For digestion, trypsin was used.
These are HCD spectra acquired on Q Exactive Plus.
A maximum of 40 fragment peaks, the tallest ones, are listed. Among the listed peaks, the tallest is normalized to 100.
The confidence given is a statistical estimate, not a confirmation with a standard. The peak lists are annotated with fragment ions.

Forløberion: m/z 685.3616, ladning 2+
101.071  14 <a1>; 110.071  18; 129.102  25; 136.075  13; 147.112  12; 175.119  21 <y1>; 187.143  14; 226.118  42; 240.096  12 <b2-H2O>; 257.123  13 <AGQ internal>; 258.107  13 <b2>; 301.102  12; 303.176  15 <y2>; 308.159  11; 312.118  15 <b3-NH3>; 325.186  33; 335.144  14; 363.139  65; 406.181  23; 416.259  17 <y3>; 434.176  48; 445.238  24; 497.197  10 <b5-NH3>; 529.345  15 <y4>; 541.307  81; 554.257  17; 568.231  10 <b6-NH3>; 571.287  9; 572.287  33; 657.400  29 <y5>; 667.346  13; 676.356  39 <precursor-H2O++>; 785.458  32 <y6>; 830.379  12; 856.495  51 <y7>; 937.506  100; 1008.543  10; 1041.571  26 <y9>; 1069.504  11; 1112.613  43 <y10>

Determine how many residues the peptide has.
The peptide is 12 residues long.

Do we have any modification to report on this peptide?
No reportable modification.

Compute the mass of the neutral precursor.
The m/z less the proton mass (1.00728), all multiplied by 2, is 1368.709 Da.

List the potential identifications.
QEAGQAQQLLQR [99%]

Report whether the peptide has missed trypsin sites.
No, none.